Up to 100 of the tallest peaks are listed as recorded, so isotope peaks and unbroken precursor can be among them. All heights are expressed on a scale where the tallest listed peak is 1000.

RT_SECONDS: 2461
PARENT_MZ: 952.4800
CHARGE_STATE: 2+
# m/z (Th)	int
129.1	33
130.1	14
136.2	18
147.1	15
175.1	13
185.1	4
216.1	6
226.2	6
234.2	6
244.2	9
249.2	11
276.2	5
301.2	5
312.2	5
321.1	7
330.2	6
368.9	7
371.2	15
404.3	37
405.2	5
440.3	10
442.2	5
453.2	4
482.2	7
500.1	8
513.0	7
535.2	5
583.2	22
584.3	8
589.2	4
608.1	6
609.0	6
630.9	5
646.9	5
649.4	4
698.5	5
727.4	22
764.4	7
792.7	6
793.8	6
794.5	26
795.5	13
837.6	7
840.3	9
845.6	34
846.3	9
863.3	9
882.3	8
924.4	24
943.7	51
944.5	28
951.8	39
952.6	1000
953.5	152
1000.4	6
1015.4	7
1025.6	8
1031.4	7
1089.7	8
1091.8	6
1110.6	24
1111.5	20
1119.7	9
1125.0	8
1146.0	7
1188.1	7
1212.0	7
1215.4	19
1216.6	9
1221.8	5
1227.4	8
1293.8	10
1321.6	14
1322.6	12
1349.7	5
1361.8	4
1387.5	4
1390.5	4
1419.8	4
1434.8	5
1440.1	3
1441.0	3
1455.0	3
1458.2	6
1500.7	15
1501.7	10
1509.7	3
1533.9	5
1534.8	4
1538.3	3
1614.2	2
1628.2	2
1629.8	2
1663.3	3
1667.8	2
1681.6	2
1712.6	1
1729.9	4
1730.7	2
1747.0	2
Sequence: [Acetyl]-GDRPDLGEIDKFDKTR (firm)
Chemical formula: C81H130N24O29
Calculated mass: 1902.9436 Da
Share of listed intensity explained: 17%
Bond coverage: 8 of 15
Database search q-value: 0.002
Neutral mass: 1902.945 Da
Order not shown by the fragments: G1-D2, P4-D5, L6-E8, I9-D10, K11-D13
Fragment matches:
m/z 175.1: y1
m/z 276.2: y2
m/z 371.2: b3
m/z 404.3: y3
m/z 405.2: y3 13C
m/z 440.3: a4
m/z 583.2: b5
m/z 584.3: b5 13C
m/z 649.4: y5-17
m/z 794.5: y6
m/z 795.5: y6 13C
m/z 845.6: y14(2+)
m/z 882.3: b8
m/z 943.7: precursor-18(2+)
m/z 1110.6: b10
m/z 1111.5: b10 13C
m/z 1321.6: y11
m/z 1322.6: y11 13C
m/z 1500.7: b13
m/z 1501.7: b13 13C
m/z 1533.9: y13
m/z 1534.8: y13 13C
m/z 1729.9: b15

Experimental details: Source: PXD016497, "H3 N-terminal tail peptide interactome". The biological source of the sample is Xenopus laevis. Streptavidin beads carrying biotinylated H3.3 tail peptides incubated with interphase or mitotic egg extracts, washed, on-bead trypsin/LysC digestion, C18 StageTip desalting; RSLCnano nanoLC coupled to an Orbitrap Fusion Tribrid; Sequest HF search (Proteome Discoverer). Sample conditions: material: egg extract; extract: biotinylated H3.3 N-terminal tail peptide pull-down, streptavidin beads. The digest was prepared with trypsin. The technique used to fragment the peptides was HCD. Fragment m/z values are accurate only to about 0.5.